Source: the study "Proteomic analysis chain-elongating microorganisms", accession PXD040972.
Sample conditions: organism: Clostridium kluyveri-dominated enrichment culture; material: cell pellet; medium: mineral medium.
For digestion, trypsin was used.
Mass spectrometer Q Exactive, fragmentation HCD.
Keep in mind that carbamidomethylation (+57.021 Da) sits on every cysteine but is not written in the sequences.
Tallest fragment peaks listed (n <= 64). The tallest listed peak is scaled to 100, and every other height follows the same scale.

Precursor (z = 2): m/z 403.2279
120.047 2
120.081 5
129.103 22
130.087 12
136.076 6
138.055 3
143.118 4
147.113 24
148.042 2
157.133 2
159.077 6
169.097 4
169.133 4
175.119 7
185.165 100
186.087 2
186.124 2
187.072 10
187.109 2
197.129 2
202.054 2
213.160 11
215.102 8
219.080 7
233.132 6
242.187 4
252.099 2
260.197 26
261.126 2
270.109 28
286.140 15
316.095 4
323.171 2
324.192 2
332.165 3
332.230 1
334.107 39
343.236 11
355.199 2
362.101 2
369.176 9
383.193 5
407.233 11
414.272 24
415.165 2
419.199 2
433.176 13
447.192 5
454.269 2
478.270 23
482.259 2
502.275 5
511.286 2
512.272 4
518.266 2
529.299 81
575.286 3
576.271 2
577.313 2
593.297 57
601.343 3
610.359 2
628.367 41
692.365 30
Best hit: LVDAM(ox)IK (45%) or IVDAM(ox)IK (45%)
These differ only by I and L, which have the same mass.
Observed mass: 804.441 Da
Interpreted peaks (best match): y1-H2O+ (129.103), y1-NH3+ (130.087), y1+ (147.113), int(DA-CO) (159.077), a2+ (185.165), int(DA) (187.072), int(VD-CO) (187.109), b2+ (213.160), int(VD) (215.102), int(AM(ox)) (219.080), int(M(ox)I-CO) (233.132), y2-H2O+ (242.187), y2+ (260.197), int(M(ox)I) (261.126), int(VDA) (286.140), int(AM(ox)I) (332.165), int(DAM(ox)) (334.107), y3-CH4SO+ (343.236), y3+ (407.233), y4-CH4SO+ (414.272), int(VDAM(ox)) (433.176), int(DAM(ox)I) (447.192), y4+ (478.270), b5-CH4SO+ (482.259), y5-CH4SO+ (529.299), y5-H2O+ (575.286), y5-NH3+ (576.271), y5+ (593.297), y6-CH4SO+ (628.367), y6+ (692.365)